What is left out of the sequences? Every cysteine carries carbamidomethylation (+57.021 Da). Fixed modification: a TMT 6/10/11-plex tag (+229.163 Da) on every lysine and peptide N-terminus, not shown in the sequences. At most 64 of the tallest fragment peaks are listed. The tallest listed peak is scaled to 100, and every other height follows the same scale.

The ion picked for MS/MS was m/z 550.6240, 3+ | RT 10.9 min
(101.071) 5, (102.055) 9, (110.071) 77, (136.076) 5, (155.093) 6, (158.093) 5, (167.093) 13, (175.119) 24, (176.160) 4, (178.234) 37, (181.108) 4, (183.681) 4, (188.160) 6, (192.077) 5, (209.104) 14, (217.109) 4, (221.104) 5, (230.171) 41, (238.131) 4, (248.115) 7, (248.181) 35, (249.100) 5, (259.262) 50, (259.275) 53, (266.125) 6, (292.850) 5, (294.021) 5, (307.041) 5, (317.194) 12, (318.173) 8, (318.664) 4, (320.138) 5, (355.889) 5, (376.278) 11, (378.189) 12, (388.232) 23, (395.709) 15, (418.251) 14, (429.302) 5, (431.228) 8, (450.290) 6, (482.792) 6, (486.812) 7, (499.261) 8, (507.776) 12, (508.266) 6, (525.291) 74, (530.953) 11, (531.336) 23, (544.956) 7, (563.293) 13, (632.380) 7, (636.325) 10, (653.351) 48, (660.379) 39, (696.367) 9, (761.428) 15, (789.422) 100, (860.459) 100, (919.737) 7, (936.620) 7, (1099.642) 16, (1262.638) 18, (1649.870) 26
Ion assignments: 101.071 is imm Q, 102.055 is imm E, 110.071 is imm H, 158.093 is y1-NH3, 175.119 is y1, 181.108 is int. AH-CO, 209.104 is int. AH, 230.171 is cleaved tag, 238.131 is int. HQ-CO, 266.125 is int. HQ, 317.194 is y3, 318.664 is y6-NH3++, 388.232 is y4, 395.709 is y7++, 418.251 is b2, 431.228 is y8++, 499.261 is b7++, 508.266 is y5-NH3, 525.291 is y5, 531.336 is b3, 544.956 is parent-NH3+++, 563.293 is b8++, 632.380 is a4, 636.325 is y6-NH3, 653.351 is y6, 660.379 is b4, 761.428 is a5, 789.422 is b5, 860.459 is b6, 1262.638 is b9, 1649.870 is parent
Possible sequences:
1) STLEEAHQHAAAR (secure, 99%)
Modified residues: only the fixed ones
Precursor error: +1.1 ppm
Cleavages seen: 10 of 12
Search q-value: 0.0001
Protein: Competence protein (B4122_0646, A0A162UV71)
Position in protein: 29-41
Species: Bacillus subtilis
Order not fixed by the main ion series: S1-T2

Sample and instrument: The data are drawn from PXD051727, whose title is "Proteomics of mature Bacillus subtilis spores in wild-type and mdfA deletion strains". The sample was obtained from Bacillus subtilis PY79. Sample details: strain: PY79; material: mature spores; extract: high pH reversed-phase peptide fraction; fraction: 4. The protein sample was treated with trypsin for digestion. For these measurements the instrument was Orbitrap Fusion.